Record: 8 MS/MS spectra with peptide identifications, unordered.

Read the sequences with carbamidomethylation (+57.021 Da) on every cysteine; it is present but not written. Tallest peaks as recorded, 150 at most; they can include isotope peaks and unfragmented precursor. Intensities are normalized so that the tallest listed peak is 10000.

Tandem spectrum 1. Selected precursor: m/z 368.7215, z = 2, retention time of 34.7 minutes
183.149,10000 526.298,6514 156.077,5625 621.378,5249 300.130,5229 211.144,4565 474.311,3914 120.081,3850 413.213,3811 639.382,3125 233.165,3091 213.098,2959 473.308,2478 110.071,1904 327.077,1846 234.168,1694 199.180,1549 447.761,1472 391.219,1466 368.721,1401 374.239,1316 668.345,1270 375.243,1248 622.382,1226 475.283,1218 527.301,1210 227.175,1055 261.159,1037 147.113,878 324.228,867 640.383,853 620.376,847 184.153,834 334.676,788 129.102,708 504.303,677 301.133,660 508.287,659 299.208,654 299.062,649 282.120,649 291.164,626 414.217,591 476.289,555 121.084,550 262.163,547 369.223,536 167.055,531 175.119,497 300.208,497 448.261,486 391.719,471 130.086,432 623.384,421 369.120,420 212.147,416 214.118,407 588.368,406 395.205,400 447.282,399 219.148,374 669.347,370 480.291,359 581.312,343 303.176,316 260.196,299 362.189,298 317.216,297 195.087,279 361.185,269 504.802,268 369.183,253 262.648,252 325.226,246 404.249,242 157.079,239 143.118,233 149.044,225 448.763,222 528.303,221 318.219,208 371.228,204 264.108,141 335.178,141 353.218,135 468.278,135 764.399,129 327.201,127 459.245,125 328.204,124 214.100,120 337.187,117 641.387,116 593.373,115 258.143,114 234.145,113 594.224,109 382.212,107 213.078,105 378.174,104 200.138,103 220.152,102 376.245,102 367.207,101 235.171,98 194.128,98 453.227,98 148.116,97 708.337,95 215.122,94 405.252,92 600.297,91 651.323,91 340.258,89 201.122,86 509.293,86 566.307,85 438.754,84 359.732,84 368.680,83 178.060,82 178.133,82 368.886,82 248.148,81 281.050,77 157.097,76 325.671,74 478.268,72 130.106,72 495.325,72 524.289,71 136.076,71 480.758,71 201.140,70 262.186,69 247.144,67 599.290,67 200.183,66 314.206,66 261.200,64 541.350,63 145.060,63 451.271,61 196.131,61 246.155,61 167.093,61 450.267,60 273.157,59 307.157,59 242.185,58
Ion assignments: 156.077 = y(1)+ +H, 213.098 = y(2)+ +G, 300.130 = y(3)+ +S, 413.213 = y(4)+ +L, 526.298 = y(5)+ +L, 639.382 = y(6)+ +L, 211.144 = b(2)+ +PL, 324.228 = b(3)+ +L, 195.087 = y(2)-H2O+, 282.120 = y(3)-H2O+, 395.205 = y(4)-H2O+, 508.287 = y(5)-H2O+, 183.149 = a(2)+, 368.721 = parent++, 145.060 = internal SG, 199.180 = internal LL-CO, 201.122 = internal LS, 227.175 = internal LL, 258.143 = internal LSG, 314.206 = internal LLS, 340.258 = internal LLL, 371.228 = internal LLSG, 110.071 = H immonium, 157.079 = y(1)+ isotope, 184.153 = a(2)+ isotope, 200.183 = internal LL-CO isotope, 212.147 = b(2)+ isotope, 214.100 = y(2)+ isotope, 301.133 = y(3)+ isotope, 414.217 = y(4)+ isotope, 509.293 = y(5)-H2O+ isotope, 527.301 = y(5)+ isotope, 528.303 = y(5)+ 2nd isotope, 640.383 = y(6)+ isotope, 641.387 = y(6)+ 2nd isotope
Peptide call: PLLLSGH, secure
Mods: none
Calculated monoisotopic mass: 735.4279 Da
Intensity explained: 50%
Taxon: Homo sapiens
Neutral mass: 735.428 Da

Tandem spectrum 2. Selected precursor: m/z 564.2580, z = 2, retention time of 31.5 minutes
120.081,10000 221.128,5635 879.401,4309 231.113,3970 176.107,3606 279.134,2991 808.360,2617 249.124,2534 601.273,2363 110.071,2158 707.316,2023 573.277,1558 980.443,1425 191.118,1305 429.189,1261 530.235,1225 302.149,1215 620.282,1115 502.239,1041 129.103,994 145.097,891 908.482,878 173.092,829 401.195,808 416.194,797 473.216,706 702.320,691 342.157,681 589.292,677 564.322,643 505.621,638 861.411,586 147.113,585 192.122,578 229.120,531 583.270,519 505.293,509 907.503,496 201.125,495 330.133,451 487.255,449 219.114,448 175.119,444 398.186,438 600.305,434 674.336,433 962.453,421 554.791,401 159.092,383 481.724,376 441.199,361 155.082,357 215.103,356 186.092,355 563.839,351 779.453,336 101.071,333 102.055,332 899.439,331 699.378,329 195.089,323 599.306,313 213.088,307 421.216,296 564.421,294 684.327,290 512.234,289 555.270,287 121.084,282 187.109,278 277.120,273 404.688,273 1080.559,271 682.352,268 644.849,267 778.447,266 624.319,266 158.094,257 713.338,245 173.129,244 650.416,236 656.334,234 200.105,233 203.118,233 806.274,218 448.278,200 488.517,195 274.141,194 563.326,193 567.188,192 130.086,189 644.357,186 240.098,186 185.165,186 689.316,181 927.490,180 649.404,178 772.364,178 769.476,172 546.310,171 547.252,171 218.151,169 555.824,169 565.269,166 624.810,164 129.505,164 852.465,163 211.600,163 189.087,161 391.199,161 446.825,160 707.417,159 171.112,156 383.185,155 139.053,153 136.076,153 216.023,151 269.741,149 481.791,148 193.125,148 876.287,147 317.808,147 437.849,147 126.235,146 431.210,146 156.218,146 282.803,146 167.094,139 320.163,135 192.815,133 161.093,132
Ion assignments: 279.134 = y(2)+ +PY, 416.194 = y(3)+ +H, 473.216 = y(4)+ +G, 620.282 = y(5)+ +F, 707.316 = y(6)+ +S, 808.360 = y(7)+ +T, 404.688 = y(7)++, 879.401 = y(8)+ +A, 980.443 = y(9)+ +T, 249.124 = b(2)+ +FT, 320.163 = b(3)+ +A, 398.186 = y(3)-H2O+, 481.724 = y(9)-H2O++, 231.113 = b(2)-H2O+, 302.149 = b(3)-H2O+, 221.128 = a(2)+, 145.097 = internal TA-CO, 155.082 = internal TA-H2O, 161.093 = internal TS-CO, 167.094 = internal GH-CO, 173.092 = internal TA, 189.087 = internal TS, 195.089 = internal GH, 274.141 = internal TAT, 342.157 = internal FGH, 429.189 = internal SFGH, 110.071 = H immonium, 120.081 = F immonium, 136.076 = Y immonium, 121.084 = F immonium isotope
Peptide call: FTATSFGHPY, secure
Mods: none
Calculated monoisotopic mass: 1126.5084 Da
Intensity explained: 55%
Taxon: Homo sapiens
Neutral mass: 1126.501 Da

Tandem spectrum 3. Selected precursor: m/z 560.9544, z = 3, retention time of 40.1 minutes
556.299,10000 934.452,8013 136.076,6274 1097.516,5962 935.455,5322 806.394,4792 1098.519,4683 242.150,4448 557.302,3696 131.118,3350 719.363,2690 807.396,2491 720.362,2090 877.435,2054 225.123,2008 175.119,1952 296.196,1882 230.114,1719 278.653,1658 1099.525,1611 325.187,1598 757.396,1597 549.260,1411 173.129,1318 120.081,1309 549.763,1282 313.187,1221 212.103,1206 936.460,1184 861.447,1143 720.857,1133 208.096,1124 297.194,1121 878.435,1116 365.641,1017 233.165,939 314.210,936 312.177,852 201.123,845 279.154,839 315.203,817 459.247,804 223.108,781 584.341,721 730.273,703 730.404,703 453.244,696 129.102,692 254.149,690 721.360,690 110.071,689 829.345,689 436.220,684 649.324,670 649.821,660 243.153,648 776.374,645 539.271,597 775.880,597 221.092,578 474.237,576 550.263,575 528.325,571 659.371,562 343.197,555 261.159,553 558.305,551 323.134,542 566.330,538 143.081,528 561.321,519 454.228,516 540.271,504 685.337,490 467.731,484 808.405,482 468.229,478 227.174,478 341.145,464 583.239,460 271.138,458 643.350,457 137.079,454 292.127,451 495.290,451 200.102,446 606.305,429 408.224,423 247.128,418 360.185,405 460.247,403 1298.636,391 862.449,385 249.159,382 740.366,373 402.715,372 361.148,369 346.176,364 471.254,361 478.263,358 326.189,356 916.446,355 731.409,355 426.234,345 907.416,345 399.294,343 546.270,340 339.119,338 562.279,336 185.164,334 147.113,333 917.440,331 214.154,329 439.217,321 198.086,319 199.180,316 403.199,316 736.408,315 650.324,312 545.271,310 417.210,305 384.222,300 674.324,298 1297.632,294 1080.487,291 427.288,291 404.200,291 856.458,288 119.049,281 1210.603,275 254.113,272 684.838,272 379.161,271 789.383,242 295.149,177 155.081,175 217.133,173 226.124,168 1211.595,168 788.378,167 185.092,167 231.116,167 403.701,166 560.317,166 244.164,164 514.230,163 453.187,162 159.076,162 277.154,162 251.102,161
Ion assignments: 175.119 = y(1)+ +R, 312.177 = y(2)+ +H, 459.247 = y(3)+ +F, 556.299 = y(4)+ +P, 278.653 = y(4)++, 719.363 = y(5)+ +Y, 360.185 = y(5)++, 806.394 = y(6)+ +S, 877.435 = y(7)+ +A, 439.217 = y(7)++, 934.452 = y(8)+ +G, 467.731 = y(8)++, 1097.516 = y(9)+ +Y, 549.260 = y(9)++, 1210.603 = y(10)+ +I, 1297.632 = y(11)+ +S, 649.324 = y(11)++, 684.838 = y(12)++ +A, 242.150 = b(2)+ +LQ, 313.187 = b(3)+ +A, 384.222 = b(4)+ +A, 471.254 = b(5)+ +S, 584.341 = b(6)+ +I, 295.149 = y(2)-NH3+, 539.271 = y(4)-NH3+, 788.378 = y(6)-H2O+, 916.446 = y(8)-H2O+, 1080.487 = y(9)-NH3+, 775.880 = y(14)-NH3++, 225.123 = b(2)-NH3+, 453.244 = b(5)-H2O+, 454.228 = b(5)-NH3+, 566.330 = b(6)-H2O+, 214.154 = a(2)+, 143.081 = internal AA, 159.076 = internal AS, 173.129 = internal SI-CO, 200.102 = internal QA, 201.123 = internal SI, 212.103 = internal AAS-H2O, 221.092 = internal YG, 223.108 = internal SY-CO, 230.114 = internal AAS, 249.159 = internal IY-CO, 251.102 = internal SY, 271.138 = internal QAA, 277.154 = internal IY, 292.127 = internal YGA, 343.197 = internal AASI, 379.161 = internal YGAS, 110.071 = H immonium, 120.081 = F immonium, 136.076 = Y immonium, 137.079 = Y immonium isotope, 226.124 = b(2)-NH3+ isotope, 231.116 = internal AAS isotope, 243.153 = b(2)+ isotope, 279.154 = y(4)++ isotope, 460.247 = y(3)+ isotope, 468.229 = y(8)++ isotope, 549.763 = y(9)++ isotope, 550.263 = y(9)++ 2nd isotope, 557.302 = y(4)+ isotope, 558.305 = y(4)+ 2nd isotope, 649.821 = y(11)++ isotope, 650.324 = y(11)++ 2nd isotope, 720.362 = y(5)+ isotope, 721.360 = y(5)+ 2nd isotope, 776.374 = y(14)-NH3++ isotope, 807.396 = y(6)+ isotope, 808.405 = y(6)+ 2nd isotope, 878.435 = y(7)+ isotope, 935.455 = y(8)+ isotope, 936.460 = y(8)+ 2nd isotope, 1098.519 = y(9)+ isotope, 1099.525 = y(9)+ 2nd isotope, 1298.636 = y(11)+ isotope
Peptide call: LQAASIYGASYPFHR, secure
Mods: none
Calculated monoisotopic mass: 1679.8420 Da
Intensity explained: 72%
Taxon: Homo sapiens
Neutral mass: 1679.841 Da

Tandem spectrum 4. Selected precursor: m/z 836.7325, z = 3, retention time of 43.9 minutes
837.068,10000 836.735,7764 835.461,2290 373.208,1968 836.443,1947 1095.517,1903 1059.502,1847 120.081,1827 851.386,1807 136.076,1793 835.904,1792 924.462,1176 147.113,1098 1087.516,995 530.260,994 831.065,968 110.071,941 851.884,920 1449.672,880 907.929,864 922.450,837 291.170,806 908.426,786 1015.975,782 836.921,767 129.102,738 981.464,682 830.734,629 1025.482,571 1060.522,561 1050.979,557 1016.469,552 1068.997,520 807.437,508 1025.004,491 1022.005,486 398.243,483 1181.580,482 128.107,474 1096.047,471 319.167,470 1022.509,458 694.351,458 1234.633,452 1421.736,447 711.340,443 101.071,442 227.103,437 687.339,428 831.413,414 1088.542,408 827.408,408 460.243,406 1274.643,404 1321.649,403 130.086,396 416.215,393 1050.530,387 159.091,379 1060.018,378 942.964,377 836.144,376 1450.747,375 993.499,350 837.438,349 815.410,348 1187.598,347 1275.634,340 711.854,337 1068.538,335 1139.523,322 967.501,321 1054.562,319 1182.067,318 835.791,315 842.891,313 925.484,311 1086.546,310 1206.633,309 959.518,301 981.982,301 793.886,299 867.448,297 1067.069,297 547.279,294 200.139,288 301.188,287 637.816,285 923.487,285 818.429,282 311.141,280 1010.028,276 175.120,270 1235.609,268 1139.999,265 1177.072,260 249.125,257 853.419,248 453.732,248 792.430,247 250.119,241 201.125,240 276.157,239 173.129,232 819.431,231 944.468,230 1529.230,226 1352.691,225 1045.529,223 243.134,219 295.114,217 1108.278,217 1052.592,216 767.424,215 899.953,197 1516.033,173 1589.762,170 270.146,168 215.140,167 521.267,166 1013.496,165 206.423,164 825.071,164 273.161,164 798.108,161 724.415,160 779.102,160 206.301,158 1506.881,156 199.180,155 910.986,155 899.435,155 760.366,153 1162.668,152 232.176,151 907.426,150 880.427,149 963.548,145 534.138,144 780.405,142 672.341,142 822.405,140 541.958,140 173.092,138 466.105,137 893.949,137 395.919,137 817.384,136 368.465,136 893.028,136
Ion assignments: 147.113 = y(1)+ +K, 276.157 = y(2)+ +E, 373.208 = y(3)+ +P, 460.243 = y(4)+ +S, 547.279 = y(5)+ +S, 694.351 = y(6)+ +F, 807.437 = y(7)+ +L, 922.450 = y(8)+ +D, 1059.502 = y(9)+ +H, 530.260 = y(9)++, 637.816 = y(11)++ +SQ, 711.340 = y(12)++ +F, 780.405 = b(6)+, 867.448 = b(7)+ +S, 924.462 = b(8)+ +G, 1087.516 = b(9)+ +Y, 1321.649 = b(11)+ +FS, 1449.672 = b(12)+ +Q, 793.886 = b(13)++ +H, 851.386 = b(14)++ +D, 907.929 = b(15)++ +L, 981.464 = b(16)++ +F, 129.102 = y(1)-H2O+, 130.086 = y(1)-NH3+, 907.426 = b(8)-NH3+, 453.732 = b(8)-H2O++, 842.891 = b(14)-NH3++, 899.435 = b(15)-NH3++, 1015.975 = b(17)-H2O++, 830.734 = parent-H2O+++, 836.735 = parent+++, 227.103 = internal PE, 311.141 = internal YF, 101.071 = Q immonium, 110.071 = H immonium, 120.081 = F immonium, 136.076 = Y immonium, 831.065 = parent-H2O+++ isotope, 837.068 = parent+++ isotope, 851.884 = b(14)++ isotope, 908.426 = b(15)++ isotope, 1016.469 = b(17)-H2O++ isotope
Peptide call: [+42.0106]-RLYFGTSGYFSQHDLFSSPEK, secure
Mods: acetylation on the N-terminus
Calculated monoisotopic mass: 2507.1757 Da
Intensity explained: 55%
Taxon: Homo sapiens
Neutral mass: 2507.176 Da

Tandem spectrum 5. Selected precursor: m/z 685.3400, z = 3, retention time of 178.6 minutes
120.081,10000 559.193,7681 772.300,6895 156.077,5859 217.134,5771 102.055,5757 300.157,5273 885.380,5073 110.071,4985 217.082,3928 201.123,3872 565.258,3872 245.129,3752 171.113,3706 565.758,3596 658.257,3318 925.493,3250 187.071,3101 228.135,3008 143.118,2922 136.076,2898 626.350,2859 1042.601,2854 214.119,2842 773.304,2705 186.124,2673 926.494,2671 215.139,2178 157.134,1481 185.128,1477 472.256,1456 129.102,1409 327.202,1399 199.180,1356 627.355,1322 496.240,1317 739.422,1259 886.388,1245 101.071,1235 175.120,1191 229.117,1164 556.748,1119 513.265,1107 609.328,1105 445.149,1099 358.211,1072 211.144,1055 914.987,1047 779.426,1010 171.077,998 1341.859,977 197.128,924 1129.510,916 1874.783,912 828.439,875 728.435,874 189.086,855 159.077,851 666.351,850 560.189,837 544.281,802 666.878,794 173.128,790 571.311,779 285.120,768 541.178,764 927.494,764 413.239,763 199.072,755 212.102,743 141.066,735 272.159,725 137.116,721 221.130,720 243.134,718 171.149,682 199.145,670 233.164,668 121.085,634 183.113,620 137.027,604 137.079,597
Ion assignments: 156.077 = y(1)+ +H, 285.120 = y(2)+ +E, 445.149 = y(3)+ +C, 559.193 = y(4)+ +N, 658.257 = y(5)+ +V, 772.300 = y(6)+ +N, 885.380 = y(7)+ +L, 1129.510 = y(9)+ +PF, 565.258 = y(9)++, 171.113 = b(2)+ +LG, 300.157 = b(3)+ +E, 413.239 = b(4)+ +I, 626.350 = b(6)+ +NV, 739.422 = b(7)+ +I, 925.493 = b(9)+ +GE, 541.178 = y(4)-H2O+, 556.748 = y(9)-NH3++, 609.328 = b(6)-NH3+, 779.426 = b(8)-NH3+, 143.118 = a(2)+, 272.159 = a(3)+, 159.077 = internal GE-CO, 186.124 = internal NV-CO, 187.071 = internal GE, 214.119 = internal NV, 215.139 = internal EI-CO, 217.134 = internal PF-CO, 228.135 = internal IN, 243.134 = internal EI, 245.129 = internal PF, 327.202 = internal INV, 358.211 = internal PFL, 472.256 = internal PFLN, 102.055 = E immonium, 110.071 = H immonium, 120.081 = F immonium, 121.085 = F immonium isotope, 565.758 = y(9)++ isotope, 627.355 = b(6)+ isotope, 773.304 = y(6)+ isotope, 886.388 = y(7)+ isotope, 926.494 = b(9)+ isotope, 927.494 = b(9)+ 2nd isotope
Peptide call: LGEINVIGEPFLNVNCEH, secure
Mods: only the fixed ones
Calculated monoisotopic mass: 2052.9939 Da
Intensity explained: 73%
Taxon: Homo sapiens
Neutral mass: 2052.998 Da

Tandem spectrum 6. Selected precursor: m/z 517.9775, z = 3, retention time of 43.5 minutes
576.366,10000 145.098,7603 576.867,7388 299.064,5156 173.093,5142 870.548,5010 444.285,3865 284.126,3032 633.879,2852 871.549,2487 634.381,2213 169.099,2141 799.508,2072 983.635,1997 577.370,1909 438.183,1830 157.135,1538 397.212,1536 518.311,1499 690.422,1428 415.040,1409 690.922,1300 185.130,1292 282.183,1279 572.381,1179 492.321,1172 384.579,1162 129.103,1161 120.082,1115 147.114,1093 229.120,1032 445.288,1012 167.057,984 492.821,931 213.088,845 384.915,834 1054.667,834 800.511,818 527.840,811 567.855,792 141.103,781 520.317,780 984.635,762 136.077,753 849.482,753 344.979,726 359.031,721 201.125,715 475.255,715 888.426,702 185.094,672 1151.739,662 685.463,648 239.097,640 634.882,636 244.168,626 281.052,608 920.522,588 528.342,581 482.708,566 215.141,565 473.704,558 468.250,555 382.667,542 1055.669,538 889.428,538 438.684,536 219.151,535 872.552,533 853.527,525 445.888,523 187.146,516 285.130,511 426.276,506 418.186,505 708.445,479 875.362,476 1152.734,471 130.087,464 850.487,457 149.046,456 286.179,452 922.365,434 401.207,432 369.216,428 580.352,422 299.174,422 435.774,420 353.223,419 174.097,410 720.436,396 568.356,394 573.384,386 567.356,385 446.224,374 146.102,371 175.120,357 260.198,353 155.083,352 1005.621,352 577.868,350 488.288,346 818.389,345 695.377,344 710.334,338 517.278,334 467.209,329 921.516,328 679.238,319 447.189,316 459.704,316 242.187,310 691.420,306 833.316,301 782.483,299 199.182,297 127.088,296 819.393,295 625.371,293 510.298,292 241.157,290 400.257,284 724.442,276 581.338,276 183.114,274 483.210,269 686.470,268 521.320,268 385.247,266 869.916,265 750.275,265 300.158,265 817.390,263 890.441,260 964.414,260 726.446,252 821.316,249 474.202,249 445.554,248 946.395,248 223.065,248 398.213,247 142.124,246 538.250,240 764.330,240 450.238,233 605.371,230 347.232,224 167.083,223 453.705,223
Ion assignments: 147.114 = y(1)+ +K, 260.198 = y(2)+ +L, 347.232 = y(3)+ +S, 444.285 = y(4)+ +P, 572.381 = y(5)+ +K, 685.463 = y(6)+ +L, 799.508 = y(7)+ +N, 400.257 = y(7)++, 870.548 = y(8)+ +A, 435.774 = y(8)++, 983.635 = y(9)+ +I, 492.321 = y(9)++, 1054.667 = y(10)+ +A, 527.840 = y(10)++, 576.366 = y(11)++ +P, 633.879 = y(12)++ +D, 690.422 = y(13)++ +I, 173.093 = b(2)+ +TA, 286.179 = b(3)+ +I, 401.207 = b(4)+ +D, 129.103 = y(1)-H2O+, 130.087 = y(1)-NH3+, 242.187 = y(2)-H2O+, 426.276 = y(4)-H2O+, 782.483 = y(7)-NH3+, 853.527 = y(8)-NH3+, 567.356 = y(11)-H2O++, 567.855 = y(11)-NH3++, 625.371 = y(12)-NH3++, 155.083 = b(2)-H2O+, 145.098 = a(2)+, 141.103 = internal PA-CO, 157.135 = internal AI-CO, 167.083 = internal PS-H2O, 169.099 = internal PA, 183.114 = internal SL-H2O, 185.094 = internal PS, 185.130 = internal AI, 201.125 = internal SL, 213.088 = internal DP, 229.120 = internal ID, 282.183 = internal PAI, 284.126 = internal DPA, 299.174 = internal IAN, 300.158 = internal AID, 353.223 = internal PAIA, 397.212 = internal AIDP, 580.352 = internal PAIANL, 146.102 = a(2)+ isotope, 174.097 = b(2)+ isotope, 285.130 = internal DPA isotope, 398.213 = internal AIDP isotope, 445.288 = y(4)+ isotope, 492.821 = y(9)++ isotope, 528.342 = y(10)++ isotope, 568.356 = y(11)-NH3++ isotope, 573.384 = y(5)+ isotope, 576.867 = y(11)++ isotope, 577.370 = y(11)++ 2nd isotope, 577.868 = y(11)++ 3rd isotope, 634.381 = y(12)++ isotope, 634.882 = y(12)++ 2nd isotope, 686.470 = y(6)+ isotope, 690.922 = y(13)++ isotope, 691.420 = y(13)++ 2nd isotope, 800.511 = y(7)+ isotope, 871.549 = y(8)+ isotope, 872.552 = y(8)+ 2nd isotope, 984.635 = y(9)+ isotope, 1055.669 = y(10)+ isotope
Peptide call: TAIDPAIANLKPSLK, secure
Mods: none
Calculated monoisotopic mass: 1550.9032 Da
Intensity explained: 68%
Taxon: Homo sapiens
Neutral mass: 1550.911 Da

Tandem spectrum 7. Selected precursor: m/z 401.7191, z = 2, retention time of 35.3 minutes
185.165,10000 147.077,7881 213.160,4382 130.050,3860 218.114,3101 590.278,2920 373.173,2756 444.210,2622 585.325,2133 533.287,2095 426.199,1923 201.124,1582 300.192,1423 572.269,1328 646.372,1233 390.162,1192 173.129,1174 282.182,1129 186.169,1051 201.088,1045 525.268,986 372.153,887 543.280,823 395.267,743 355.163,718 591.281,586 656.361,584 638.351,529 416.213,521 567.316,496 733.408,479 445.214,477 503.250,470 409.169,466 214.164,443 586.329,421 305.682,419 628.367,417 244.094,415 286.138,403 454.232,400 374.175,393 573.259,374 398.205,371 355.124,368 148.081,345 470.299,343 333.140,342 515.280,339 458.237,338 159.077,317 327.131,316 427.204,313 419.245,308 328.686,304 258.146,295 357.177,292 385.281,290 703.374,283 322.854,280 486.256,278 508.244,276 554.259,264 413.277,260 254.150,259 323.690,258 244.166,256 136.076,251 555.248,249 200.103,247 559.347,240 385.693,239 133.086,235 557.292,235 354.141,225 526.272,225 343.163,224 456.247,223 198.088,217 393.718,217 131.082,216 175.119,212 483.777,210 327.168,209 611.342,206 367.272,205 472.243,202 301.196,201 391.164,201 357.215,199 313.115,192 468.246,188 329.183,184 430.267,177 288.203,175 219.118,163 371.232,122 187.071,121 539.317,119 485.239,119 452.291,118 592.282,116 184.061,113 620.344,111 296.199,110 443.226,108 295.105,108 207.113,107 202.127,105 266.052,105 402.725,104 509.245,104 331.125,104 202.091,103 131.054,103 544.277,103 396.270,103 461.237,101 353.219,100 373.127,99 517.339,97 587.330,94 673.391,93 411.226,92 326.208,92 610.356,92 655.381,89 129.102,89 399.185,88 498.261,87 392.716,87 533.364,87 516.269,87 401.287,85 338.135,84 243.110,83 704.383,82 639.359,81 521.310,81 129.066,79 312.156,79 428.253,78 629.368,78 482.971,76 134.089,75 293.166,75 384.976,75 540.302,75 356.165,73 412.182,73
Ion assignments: 147.077 = y(1)+ +Q, 218.114 = y(2)+ +A, 333.140 = y(3)+ +D, 390.162 = y(4)+ +G, 503.250 = y(5)+ +L, 590.278 = y(6)+ +S, 213.160 = b(2)+ +VI, 300.192 = b(3)+ +S, 413.277 = b(4)+ +L, 470.299 = b(5)+ +G, 585.325 = b(6)+ +D, 656.361 = b(7)+ +A, 129.066 = y(1)-H2O+, 130.050 = y(1)-NH3+, 200.103 = y(2)-H2O+, 201.088 = y(2)-NH3+, 372.153 = y(4)-H2O+, 485.239 = y(5)-H2O+, 572.269 = y(6)-H2O+, 573.259 = y(6)-NH3+, 282.182 = b(3)-H2O+, 395.267 = b(4)-H2O+, 452.291 = b(5)-H2O+, 567.316 = b(6)-H2O+, 638.351 = b(7)-H2O+, 185.165 = a(2)+, 385.281 = a(4)+, 628.367 = a(7)+, 392.716 = parent-H2O++, 159.077 = internal DA-CO, 173.129 = internal IS-CO, 187.071 = internal DA, 201.124 = internal IS, 244.094 = internal GDA, 258.146 = internal SLG, 286.138 = internal LGD, 357.177 = internal LGDA, 371.232 = internal ISLG, 373.173 = internal SLGD, 131.054 = y(1)-NH3+ isotope, 148.081 = y(1)+ isotope, 186.169 = a(2)+ isotope, 202.091 = y(2)-NH3+ isotope, 202.127 = internal IS isotope, 214.164 = b(2)+ isotope, 219.118 = y(2)+ isotope, 301.196 = b(3)+ isotope, 374.175 = internal SLGD isotope, 391.164 = y(4)+ isotope, 396.270 = b(4)-H2O+ isotope, 586.329 = b(6)+ isotope, 587.330 = b(6)+ 2nd isotope, 591.281 = y(6)+ isotope, 592.282 = y(6)+ 2nd isotope, 629.368 = a(7)+ isotope, 639.359 = b(7)-H2O+ isotope
Peptide call: VISLGDAQ, secure
Mods: none
Calculated monoisotopic mass: 801.4232 Da
Intensity explained: 69%
Taxon: Homo sapiens
Neutral mass: 801.424 Da

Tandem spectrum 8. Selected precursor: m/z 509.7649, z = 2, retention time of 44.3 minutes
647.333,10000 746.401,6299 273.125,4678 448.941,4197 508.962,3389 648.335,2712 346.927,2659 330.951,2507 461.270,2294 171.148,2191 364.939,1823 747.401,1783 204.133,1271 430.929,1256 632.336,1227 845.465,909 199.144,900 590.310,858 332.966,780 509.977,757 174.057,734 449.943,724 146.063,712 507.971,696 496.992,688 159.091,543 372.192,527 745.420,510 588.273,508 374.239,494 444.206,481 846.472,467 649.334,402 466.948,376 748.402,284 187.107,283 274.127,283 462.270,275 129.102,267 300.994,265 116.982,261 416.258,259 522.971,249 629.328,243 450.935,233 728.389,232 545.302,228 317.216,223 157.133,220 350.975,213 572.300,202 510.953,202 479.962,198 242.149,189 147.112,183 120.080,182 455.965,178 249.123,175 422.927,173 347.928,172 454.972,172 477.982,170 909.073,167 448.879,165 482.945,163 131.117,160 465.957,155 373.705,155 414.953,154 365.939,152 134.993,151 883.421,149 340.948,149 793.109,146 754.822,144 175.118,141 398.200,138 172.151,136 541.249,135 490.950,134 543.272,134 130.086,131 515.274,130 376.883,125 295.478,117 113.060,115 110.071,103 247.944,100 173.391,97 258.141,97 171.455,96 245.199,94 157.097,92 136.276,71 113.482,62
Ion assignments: 147.112 = y(1)+ +K, 204.133 = y(2)+ +G, 317.216 = y(3)+ +L, 374.239 = y(4)+ +G, 461.270 = y(5)+ +S, 590.310 = y(6)+ +E, 647.333 = y(7)+ +G, 746.401 = y(8)+ +V, 373.705 = y(8)++, 845.465 = y(9)+ +V, 174.057 = b(1)+ +[+42.0106]-M, 273.125 = b(2)+ +V, 372.192 = b(3)+ +V, 129.102 = y(1)-H2O+, 130.086 = y(1)-NH3+, 187.107 = y(2)-NH3+, 572.300 = y(6)-H2O+, 629.328 = y(7)-H2O+, 728.389 = y(8)-H2O+, 146.063 = a(1)+, 157.097 = internal VG, 171.148 = internal VV-CO, 199.144 = internal VV, 258.141 = internal SGL, 172.151 = internal VV-CO isotope, 274.127 = b(2)+ isotope, 462.270 = y(5)+ isotope, 648.335 = y(7)+ isotope, 649.334 = y(7)+ 2nd isotope, 747.401 = y(8)+ isotope, 748.402 = y(8)+ 2nd isotope, 846.472 = y(9)+ isotope
Peptide call: [+42.0106]-MVVGESGLGK, secure
Mods: acetylation on the N-terminus
Calculated monoisotopic mass: 1017.5165 Da
Intensity explained: 57%
Neutral mass: 1017.515 Da

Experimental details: Taxonomy: Homo sapiens. How were the ions fragmented? By HCD.